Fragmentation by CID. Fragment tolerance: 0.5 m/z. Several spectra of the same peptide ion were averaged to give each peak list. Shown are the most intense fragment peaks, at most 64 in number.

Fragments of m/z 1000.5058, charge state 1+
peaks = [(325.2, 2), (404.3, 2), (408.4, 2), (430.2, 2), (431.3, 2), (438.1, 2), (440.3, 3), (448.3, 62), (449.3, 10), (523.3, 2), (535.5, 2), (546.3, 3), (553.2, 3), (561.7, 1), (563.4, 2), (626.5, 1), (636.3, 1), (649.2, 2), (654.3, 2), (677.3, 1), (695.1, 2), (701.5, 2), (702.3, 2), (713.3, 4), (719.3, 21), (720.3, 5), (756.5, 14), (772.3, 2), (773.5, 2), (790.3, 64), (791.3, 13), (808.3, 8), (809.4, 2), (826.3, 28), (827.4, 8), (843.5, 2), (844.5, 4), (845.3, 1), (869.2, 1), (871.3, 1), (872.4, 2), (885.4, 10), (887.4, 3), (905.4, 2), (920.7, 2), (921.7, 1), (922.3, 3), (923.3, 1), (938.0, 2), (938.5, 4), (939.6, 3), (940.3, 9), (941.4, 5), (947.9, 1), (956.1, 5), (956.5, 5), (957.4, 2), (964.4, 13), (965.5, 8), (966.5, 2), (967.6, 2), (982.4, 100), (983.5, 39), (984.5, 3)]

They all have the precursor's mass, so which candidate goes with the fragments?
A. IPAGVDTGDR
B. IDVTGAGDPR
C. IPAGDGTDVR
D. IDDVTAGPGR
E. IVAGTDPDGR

Candidate A.

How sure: 99%
Peak assignments: 448.3 = y4; 449.3 = y4 M+1; 719.3 = y7; 720.3 = y7 M+1; 790.3 = y8; 791.3 = y8 M+1; 826.3 = b9; 827.4 = b9 M+1; 982.4 = prec-H2O